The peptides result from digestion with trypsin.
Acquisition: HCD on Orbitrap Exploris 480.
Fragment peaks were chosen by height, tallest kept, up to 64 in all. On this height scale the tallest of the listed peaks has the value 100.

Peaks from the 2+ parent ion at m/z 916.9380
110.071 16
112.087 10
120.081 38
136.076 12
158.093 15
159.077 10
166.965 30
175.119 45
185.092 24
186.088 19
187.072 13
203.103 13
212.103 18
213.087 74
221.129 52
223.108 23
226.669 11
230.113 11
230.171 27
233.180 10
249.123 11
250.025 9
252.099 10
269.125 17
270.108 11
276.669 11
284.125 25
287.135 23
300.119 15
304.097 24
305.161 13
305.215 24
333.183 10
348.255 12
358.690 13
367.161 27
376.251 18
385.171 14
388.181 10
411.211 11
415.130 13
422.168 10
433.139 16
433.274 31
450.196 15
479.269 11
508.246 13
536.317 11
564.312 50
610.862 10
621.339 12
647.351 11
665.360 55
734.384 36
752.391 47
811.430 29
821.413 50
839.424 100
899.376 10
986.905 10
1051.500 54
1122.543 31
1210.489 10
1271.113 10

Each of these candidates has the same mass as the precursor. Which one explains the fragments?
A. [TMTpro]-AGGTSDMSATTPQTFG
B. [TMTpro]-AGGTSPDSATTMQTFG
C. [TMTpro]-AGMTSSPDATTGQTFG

Which one? C, [TMTpro]-AGMTSSPDATTGQTFG. The number of matched b and y ions is 3 for A, 3 for B and 9 for C.

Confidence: 0.99
Fragment ions: 120.08 immonium F, 223.11 y2, 269.13 internal TGQ-H2O, 284.13 internal PDA, 287.14 internal TGQ, 300.12 internal SPD, 305.22 tag ion, 348.26 a1, 376.25 b1, 385.17 internal PDAT, 388.18 internal TTGQ, 433.27 b2, 536.32 a3, 564.31 b3, 647.35 b4-H2O, 665.36 b4, 734.38 b5-H2O, 752.39 b5, 811.43 a6, 821.41 b6-H2O, 839.42 b6, 1051.50 b8, 1122.54 b9